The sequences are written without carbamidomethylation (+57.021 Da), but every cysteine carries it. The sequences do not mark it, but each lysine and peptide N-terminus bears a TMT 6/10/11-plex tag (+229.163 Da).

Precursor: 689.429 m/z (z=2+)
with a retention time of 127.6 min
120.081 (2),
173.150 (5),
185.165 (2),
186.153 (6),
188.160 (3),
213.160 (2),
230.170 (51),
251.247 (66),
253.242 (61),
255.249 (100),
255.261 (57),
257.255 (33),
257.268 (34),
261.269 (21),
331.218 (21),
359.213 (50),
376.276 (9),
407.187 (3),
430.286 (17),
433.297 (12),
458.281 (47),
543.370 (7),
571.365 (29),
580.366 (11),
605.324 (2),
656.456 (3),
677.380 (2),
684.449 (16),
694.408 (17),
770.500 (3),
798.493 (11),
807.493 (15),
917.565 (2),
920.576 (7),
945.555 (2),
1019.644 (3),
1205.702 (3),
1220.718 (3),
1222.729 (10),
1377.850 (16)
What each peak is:
376.28  y(1) +K
433.30  y(2) +G
580.37  y(3) +F
694.41  y(4) +N
807.49  y(5) +L
920.58  y(6) +I
1019.64  y(7) +V
359.21  b(1) +E
458.28  b(2) +V
571.37  b(3) +I
684.45  b(4) +L
798.49  b(5) +N
945.56  b(6) +F
677.38  y(4)-NH3
331.22  a(1)
430.29  a(2)
543.37  a(3)
656.46  a(4)
770.50  a(5)
917.57  a(6)
1377.85  p
120.08  Imm-F
230.17  intact tag
Top candidate: EVILNFGK (confidence 99%)
Mods: only the fixed ones
Elemental formula: C59[13C]8H110N12[15N]2O16
Intensity explained: 46%
Bond coverage: 7 of 7
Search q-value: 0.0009
Neutral mass: 1376.843 Da

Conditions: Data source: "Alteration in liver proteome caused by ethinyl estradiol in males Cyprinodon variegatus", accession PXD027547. This sample is of Cyprinodon variegatus origin. Peptides were produced with trypsin as the protease. Run on LTQ Orbitrap Elite.